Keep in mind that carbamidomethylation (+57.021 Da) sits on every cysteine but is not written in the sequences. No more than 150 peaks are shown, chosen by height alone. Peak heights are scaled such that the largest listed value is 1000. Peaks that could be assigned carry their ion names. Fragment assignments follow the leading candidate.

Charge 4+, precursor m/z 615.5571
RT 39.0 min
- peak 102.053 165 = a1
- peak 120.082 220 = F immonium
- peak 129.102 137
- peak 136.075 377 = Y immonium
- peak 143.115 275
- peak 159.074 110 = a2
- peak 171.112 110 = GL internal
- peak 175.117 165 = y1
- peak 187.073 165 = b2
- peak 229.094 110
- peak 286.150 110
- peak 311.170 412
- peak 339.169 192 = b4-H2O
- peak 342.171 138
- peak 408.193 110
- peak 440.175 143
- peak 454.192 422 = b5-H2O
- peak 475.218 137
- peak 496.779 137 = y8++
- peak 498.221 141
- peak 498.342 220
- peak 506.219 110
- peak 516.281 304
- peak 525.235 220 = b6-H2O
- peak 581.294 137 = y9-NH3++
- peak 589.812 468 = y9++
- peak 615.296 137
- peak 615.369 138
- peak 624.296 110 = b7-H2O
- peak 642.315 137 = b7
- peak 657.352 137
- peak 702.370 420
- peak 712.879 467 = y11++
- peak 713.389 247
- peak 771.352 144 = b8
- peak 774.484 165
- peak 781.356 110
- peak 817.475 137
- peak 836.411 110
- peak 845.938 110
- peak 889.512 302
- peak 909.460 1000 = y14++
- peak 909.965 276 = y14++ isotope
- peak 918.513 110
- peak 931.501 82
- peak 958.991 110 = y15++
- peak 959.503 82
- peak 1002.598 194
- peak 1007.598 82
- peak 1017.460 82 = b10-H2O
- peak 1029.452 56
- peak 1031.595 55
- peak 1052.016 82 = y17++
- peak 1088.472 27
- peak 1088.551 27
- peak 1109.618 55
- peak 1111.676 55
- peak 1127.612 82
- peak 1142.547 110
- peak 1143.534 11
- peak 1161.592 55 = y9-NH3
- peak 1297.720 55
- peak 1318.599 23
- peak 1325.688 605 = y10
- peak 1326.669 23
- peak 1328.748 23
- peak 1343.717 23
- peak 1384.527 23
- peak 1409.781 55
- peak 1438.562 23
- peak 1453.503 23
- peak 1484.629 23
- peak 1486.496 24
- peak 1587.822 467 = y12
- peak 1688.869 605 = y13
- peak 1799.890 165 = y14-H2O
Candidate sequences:
* EGGLDAVETYVFWNAHEPLRR	near certain
Modifications: none
Molecular formula: C111H163N31O33
Error: -1.5 ppm
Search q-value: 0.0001
Protein match: Beta-galactosidase (CEY00_Acc12936, A0A2R6QUL1)
Location: 64-84
Neutral mass: 2458.199 Da

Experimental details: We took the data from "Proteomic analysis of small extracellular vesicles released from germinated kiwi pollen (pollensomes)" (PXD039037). The origin of the sample is Actinidia chinensis. Conditions of this sample: material: extracellular vesicles from pollen; treatment: germinated pollen; medium: germination medium (10% sucrose, boric acid, calcium nitrate). The protease here was trypsin. The peptides were measured on TripleTOF 6600.